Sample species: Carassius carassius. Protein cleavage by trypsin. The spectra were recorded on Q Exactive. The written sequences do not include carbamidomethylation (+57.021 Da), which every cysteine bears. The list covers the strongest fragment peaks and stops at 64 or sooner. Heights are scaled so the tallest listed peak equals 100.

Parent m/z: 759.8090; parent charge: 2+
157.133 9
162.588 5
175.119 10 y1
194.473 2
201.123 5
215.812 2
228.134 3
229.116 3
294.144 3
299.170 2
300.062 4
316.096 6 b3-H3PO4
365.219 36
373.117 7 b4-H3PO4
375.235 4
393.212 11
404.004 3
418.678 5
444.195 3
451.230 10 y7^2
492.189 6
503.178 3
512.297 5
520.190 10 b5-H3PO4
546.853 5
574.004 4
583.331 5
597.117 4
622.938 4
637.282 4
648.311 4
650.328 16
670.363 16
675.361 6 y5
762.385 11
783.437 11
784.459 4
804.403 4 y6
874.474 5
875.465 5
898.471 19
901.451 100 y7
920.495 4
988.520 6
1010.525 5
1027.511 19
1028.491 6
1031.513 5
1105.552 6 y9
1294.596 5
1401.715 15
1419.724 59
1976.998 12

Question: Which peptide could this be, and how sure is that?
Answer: {"S(+79.97)MDGFPEQLCVR": "firm"}

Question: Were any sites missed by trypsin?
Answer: None were missed.